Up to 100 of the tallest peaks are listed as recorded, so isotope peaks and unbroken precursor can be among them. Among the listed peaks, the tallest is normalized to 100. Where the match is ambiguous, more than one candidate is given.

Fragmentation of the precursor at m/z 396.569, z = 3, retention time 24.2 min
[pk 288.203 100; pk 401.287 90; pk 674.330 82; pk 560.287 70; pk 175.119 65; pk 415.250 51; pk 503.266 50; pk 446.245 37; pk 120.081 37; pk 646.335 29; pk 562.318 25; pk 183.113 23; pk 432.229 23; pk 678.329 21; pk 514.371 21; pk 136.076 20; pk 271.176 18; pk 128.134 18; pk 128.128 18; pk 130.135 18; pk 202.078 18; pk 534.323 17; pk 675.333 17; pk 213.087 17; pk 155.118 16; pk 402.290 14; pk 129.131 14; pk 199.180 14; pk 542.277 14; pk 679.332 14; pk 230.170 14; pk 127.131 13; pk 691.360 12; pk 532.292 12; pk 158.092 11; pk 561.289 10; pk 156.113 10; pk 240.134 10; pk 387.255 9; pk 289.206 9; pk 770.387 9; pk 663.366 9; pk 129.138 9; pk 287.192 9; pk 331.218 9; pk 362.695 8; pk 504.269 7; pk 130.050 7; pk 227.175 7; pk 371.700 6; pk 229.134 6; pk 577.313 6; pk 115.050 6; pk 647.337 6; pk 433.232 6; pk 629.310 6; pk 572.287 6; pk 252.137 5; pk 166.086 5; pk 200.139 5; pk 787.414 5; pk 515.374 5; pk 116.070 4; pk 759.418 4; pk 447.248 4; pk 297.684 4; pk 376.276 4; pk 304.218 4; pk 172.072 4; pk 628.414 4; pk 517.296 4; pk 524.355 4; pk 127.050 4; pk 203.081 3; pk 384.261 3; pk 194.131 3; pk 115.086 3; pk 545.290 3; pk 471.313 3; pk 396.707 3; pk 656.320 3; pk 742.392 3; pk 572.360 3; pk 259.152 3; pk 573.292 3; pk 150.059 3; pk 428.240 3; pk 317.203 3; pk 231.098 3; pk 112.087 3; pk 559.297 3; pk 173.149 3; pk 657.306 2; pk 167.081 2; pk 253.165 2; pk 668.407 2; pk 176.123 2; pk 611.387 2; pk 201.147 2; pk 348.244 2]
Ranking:
* (+229.16)-TDGGNIILR	99%
Modified residues: a TMT 6/10/11-plex tag on the N-terminus | Calculated mass: 1186.6873 Da | Bonds covered: 8 of 8 | Source protein: T9SS type A sorting domain-containing protein (EU348_20210, A0A411DSN7) | Neutral mass: 1186.685 Da | Residues the ladder does not order: none
Annotation: y(1) 175.119, y(2) 288.203, y(3) 401.287, y(3)^2+ 201.147, y(4) 514.371, y(5) 628.414, b(1) 331.218, b(2) 446.245, b(3) 503.266, b(4) 560.287, b(5) 674.330, b(6) 787.414, y(1)-NH3 158.092, y(2)-NH3 271.176, y(3)-NH3 384.261, y(5)-NH3 611.387, y(6)-NH3 668.407, b(4)-H2O 542.277, b(5)-H2O 656.320, b(5)-NH3 657.306, b(6)-NH3 770.387, a(4) 532.292, a(5) 646.335, a(6) 759.418, internal GG 115.050, internal GN 172.072, internal II-CO 199.180, internal II 227.175, immonium R-NH3 112.087, whole tag 230.170, reporter 127.131, reporter 128.128, reporter 128.134, reporter 129.131, reporter 129.138, reporter 130.135, y(1) iso1 176.123, y(2) iso1 289.206, y(3) iso1 402.290, b(2) iso1 447.248, b(3) iso1 504.269, y(4) iso1 515.374, b(4) iso1 561.289, a(5) iso1 647.337, b(5) iso1 675.333

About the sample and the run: Source organism: Chryseobacterium sp. P567. Sample conditions: strain: WX1; material: cells; time: 24 h; medium: doxycycline degradation medium. Proteins were proteolysed with trypsin. Peptides were fragmented with HCD and the spectra were recorded on Orbitrap Exploris 480.